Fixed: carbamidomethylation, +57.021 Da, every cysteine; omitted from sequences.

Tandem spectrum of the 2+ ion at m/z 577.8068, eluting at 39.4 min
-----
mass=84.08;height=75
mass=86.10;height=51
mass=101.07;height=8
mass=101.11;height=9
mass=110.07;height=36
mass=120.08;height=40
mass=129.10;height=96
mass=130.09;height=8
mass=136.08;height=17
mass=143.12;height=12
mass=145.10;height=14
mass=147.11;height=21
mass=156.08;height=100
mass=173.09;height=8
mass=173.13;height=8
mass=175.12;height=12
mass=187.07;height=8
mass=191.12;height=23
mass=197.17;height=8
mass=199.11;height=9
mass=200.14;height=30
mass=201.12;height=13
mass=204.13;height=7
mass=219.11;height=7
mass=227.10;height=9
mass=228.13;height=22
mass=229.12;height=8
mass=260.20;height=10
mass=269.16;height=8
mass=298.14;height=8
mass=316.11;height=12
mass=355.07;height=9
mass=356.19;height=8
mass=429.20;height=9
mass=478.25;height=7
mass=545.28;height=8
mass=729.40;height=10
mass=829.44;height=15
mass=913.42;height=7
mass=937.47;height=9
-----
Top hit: KLDAEIESIH
P(correct): 75%
Fragment matches:
- 156.08: y1+
- 269.16: y2+
- 356.19: y3+
- 913.42: y8+
- 101.11: a1+
- 316.11: int DAE
- 429.20: int LDAE
- 84.08: immonium K-NH3
- 86.10: immonium L/I
- 110.07: immonium H

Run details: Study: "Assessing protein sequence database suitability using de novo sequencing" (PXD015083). Sample details: organism: Leucoraja erinacea (little skate); material: ampullae of Lorenzini hydrogel; extract: tryptic digest, MCX solid phase extraction. The digest was prepared with trypsin. Peptide fragmentation: HCD.